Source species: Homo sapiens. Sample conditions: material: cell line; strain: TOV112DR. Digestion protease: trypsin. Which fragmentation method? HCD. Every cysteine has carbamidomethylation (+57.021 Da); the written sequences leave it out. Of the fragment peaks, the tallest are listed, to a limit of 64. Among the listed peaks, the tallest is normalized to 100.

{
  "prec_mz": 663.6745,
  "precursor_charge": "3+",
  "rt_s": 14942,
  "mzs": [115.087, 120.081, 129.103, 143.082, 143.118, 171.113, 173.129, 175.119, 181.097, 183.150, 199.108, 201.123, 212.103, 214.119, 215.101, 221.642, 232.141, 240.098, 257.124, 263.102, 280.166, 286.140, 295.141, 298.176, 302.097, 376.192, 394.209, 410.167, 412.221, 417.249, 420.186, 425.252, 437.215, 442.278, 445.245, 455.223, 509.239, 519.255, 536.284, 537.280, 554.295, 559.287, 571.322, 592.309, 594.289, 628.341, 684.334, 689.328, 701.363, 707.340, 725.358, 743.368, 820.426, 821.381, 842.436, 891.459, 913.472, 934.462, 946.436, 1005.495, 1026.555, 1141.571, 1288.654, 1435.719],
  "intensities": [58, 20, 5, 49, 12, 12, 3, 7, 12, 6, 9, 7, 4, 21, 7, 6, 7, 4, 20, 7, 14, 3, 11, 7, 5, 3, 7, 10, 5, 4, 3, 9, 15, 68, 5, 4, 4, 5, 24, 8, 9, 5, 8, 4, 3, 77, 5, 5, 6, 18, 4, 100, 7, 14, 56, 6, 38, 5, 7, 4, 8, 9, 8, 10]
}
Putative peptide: [Carbamyl]-VNPTVFFDIAVDGEPLGR, probability 99%
PTMs: carbamylation on the N-terminus; Intensity explained: 86%; Measured neutral mass: 1988.002 Da
Peak labels: 743.368 is y7+, 628.341 is y6+, 442.278 is y4+, 115.087 is a1+, 842.436 is y8+, 143.082 is b1+, 913.472 is y9+, 536.284 is b5-H2O+, 120.081 is imm F, 257.124 is b2+, 707.340 is int PTVFFD, 437.215 is b4-H2O+, 280.166 is int PTV-H2O, 181.097 is int PT-H2O, 143.118 is int AV-CO, 171.113 is int AV, 1435.719 is y13+, 1141.571 is y11+, 199.108 is int PT, 425.252 is y4-NH3+, 554.295 is b5+, 1288.654 is y12+, 571.322 is y5+, 1026.555 is y10+, 298.176 is int PTV, 175.119 is y1+, 263.102 is int FD, 201.123 is int TV, 215.101 is int VD, 946.436 is b8-NH3+, 232.141 is y2+, 221.642 is y4++, 701.363 is b6+, 412.221 is int NPTV, 445.245 is int PTVF, 302.097 is int DGE, 684.334 is b6-NH3+, 212.103 is int NP, 455.223 is b4+, 509.239 is int VFFD, 725.358 is y7-H2O+, 592.309 is int PTVFF, 240.098 is b2-NH3+, 173.129 is int TV-CO, 286.140 is int AVD